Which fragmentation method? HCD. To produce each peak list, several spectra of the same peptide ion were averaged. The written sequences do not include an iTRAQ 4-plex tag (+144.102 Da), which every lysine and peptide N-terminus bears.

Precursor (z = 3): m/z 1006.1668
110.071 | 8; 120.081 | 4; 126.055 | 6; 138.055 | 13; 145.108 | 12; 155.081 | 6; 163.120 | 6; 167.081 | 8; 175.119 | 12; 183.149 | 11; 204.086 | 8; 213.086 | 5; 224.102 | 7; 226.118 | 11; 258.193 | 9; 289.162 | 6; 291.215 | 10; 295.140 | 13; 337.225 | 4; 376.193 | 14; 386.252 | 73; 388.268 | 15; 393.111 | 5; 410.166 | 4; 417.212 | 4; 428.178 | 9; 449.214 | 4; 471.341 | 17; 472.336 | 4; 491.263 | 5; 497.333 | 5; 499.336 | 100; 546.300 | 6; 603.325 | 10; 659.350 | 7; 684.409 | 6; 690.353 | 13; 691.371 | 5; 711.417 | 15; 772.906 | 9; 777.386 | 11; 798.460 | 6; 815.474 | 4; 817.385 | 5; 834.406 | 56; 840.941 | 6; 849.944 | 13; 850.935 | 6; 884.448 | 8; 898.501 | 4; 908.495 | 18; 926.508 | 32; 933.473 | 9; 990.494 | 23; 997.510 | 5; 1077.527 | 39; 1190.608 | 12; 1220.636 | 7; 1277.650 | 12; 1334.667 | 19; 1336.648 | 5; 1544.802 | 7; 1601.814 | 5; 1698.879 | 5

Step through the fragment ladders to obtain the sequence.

Neutral mass 3015.479 Da (precursor m/z 1006.1668, 3+).

y series | from C-terminus | start H2O + H+ (19.018):
y1 175.119: +156.101 = R
y2 289.162: +114.043 = N
y3 376.193: +87.031 = S
y5 546.300: +170.107 = a gap that fits A + V, or G + L/I (order open)
y6 603.325: +57.025 = G
y7 690.353: +87.028 = S
y8 777.386: +87.033 = S
y9 834.406: +57.020 = G
y10 933.473: +99.067 = V
y11 990.494: +57.021 = G
y12 1077.527: +87.033 = S
y13 1190.608: +113.081 = L/I
y14 1277.650: +87.042 = S
y15 1334.667: +57.017 = G
y17 1544.802: +210.135 = a gap that fits L/I + P (order open)
y18 1601.814: +57.012 = G
y19 1698.879: +97.065 = P
Gap from the last y ion to MH+: 1317.61 = a gap that this step does not resolve

The b ladder begins at 1.007 (a proton) and is read from the N-terminus:
b1 258.193: +257.186 = L/I with the terminal +144.10
b2 386.252: +128.059 = Q
b3 499.336: +113.084 = L/I
b5 711.417: +212.081 = a gap that fits D + P (order open)
b7 926.508: +215.091 = a gap that fits N + T, or Q + S (order open)

Between the cleavages of b 926.508 and y 1698.879, by the precursor mass: 392.11 = a gap that this step does not resolve

Partial sequence: LQL<gap 212.081><gap 215.091><gap 392.11>PG<gap 210.135>GSLSGVGSSG<gap 170.107>SNR. L is written for L/I.

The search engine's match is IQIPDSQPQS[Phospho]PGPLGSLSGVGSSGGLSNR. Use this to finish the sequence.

212.081 = PD (calculated 212.080)
215.091 = SQ (calculated 215.091)
392.11 = PQS[Phospho] (calculated 392.110)
210.135 = PL (calculated 210.137)
170.107 = GL (calculated 170.106)
Peptide mass: 3015.478 Da (calculated).

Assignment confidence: confident
Fragment matches:
  145.108 tag ion
  155.081 internal PG
  175.119 y1
  213.086 internal PD
  226.118 internal QP
  258.193 b1
  289.162 y2
  376.193 y3
  386.252 b2
  393.111 internal PQS[Phospho]
  428.178 internal PDSQ
  471.341 a3
  472.336 a3 iso1
  499.336 b3
  546.300 y5
  603.325 y6
  690.353 y7
  711.417 b5
  772.906 y17²⁺
  777.386 y8
  817.385 y9-NH3
  834.406 y9
  840.941 y19-H2O²⁺
  849.944 y19²⁺
  884.448 y20-H3PO4²⁺
  898.501 a7
  908.495 b7-H2O
  926.508 b7
  933.473 y10
  990.494 y11
  1077.527 y12
  1190.608 y13
  1220.636 b10-H3PO4
  1277.650 y14
  1334.667 y15
  1544.802 y17
  1601.814 y18
  1698.879 y19